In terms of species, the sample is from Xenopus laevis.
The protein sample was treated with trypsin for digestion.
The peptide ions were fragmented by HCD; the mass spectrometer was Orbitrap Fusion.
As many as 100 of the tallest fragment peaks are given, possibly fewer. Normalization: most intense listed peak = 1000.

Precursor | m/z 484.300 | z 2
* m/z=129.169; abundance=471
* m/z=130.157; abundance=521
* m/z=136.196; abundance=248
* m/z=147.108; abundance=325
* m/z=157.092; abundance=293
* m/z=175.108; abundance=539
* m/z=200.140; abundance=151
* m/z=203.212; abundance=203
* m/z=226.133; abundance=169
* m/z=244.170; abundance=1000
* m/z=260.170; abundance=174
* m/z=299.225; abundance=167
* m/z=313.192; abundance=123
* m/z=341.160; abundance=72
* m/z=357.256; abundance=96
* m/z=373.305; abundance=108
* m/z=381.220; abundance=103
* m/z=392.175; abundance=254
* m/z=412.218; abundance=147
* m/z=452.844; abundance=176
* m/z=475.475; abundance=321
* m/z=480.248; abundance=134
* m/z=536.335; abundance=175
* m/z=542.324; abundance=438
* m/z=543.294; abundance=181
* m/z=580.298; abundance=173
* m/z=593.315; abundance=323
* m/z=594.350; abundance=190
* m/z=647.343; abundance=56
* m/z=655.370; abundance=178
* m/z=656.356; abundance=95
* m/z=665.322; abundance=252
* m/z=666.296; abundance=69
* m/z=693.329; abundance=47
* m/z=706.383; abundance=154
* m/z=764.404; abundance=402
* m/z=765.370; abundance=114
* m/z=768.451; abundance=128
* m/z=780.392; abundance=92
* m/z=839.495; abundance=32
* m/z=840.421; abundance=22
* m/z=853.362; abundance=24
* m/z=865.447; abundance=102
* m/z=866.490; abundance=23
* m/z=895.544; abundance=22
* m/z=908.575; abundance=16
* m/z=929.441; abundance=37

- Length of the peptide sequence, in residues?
  It contains 9 residues.

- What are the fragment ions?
  244.170 y2 | 357.256 y3 | 313.192 b3

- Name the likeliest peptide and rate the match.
  QALIANIPK - secure, 99%